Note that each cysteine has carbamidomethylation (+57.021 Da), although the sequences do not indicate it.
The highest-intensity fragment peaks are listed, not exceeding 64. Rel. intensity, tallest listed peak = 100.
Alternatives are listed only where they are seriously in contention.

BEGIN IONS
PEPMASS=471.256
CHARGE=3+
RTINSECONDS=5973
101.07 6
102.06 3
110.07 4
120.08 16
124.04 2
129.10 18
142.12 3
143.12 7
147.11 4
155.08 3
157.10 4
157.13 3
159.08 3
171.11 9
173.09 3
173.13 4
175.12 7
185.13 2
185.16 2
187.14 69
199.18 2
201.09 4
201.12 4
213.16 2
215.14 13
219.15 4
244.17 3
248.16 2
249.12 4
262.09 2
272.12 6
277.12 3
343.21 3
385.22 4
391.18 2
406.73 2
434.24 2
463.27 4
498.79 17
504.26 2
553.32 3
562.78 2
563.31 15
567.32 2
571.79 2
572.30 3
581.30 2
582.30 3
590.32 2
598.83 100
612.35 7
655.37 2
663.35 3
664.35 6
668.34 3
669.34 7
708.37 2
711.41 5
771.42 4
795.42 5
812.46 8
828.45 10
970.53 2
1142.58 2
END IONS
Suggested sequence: LGVGDSATVNLHTK
Match probability: 90%
Competing matches: none
Calculated mass: 1410.7467 Da
Matched intensity: 18%
Cleavages seen: 9 of 13
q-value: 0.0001
Residues whose order the peaks leave open: L1-G2, G4-D5, S6-A7, N10-L11
Matched peaks:
  147.11 y_1
  248.16 y_2
  385.22 y_3
  612.35 y_5
  711.41 y_6
  812.46 y_7
  406.73 y_7 2+
  970.53 y_9
  1142.58 y_11
  571.79 y_11 2+
  171.11 b_2
  129.10 y_1-H2O
  562.78 y_11-H2O 2+
  143.12 a_2
  110.07 imm H
  572.30 y_11 2+ M+1

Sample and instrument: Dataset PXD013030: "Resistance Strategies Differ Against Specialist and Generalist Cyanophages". Sample details: organism: Synechococcus; treatment: cyanophage infection. Protein cleavage by trypsin. The instrument in this experiment was Q Exactive; ions were fragmented by HCD.